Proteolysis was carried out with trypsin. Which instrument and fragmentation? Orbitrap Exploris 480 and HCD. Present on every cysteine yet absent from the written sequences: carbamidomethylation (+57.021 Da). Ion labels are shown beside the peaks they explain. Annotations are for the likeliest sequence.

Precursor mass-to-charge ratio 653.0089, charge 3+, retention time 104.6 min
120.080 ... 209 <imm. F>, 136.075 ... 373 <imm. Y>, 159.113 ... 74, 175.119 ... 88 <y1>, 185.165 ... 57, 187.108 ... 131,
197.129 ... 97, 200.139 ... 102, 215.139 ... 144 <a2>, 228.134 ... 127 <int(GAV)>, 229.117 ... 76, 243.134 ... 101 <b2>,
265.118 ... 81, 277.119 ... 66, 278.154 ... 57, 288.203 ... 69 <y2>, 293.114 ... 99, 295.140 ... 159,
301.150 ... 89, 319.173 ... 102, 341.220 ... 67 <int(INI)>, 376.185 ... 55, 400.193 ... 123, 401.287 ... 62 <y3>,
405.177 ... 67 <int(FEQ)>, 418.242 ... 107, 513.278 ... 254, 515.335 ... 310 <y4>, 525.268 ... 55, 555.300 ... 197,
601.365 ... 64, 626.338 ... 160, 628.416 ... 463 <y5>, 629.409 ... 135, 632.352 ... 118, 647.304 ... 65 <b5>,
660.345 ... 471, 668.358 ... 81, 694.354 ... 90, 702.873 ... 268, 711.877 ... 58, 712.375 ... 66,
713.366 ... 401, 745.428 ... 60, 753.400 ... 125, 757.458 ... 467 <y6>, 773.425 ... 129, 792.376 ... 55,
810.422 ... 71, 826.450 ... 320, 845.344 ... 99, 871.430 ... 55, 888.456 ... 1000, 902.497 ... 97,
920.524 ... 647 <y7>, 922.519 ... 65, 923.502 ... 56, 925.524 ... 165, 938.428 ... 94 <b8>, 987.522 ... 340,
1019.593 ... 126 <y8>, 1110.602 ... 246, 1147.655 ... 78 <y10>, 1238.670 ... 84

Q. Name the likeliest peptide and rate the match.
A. ELFEQYGAVYEINILR
Confidence in the match: confident, 99%

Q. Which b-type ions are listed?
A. b2, b5 and b8.

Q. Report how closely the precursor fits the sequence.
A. Calc. m/z 653.0070, error +2.9 ppm.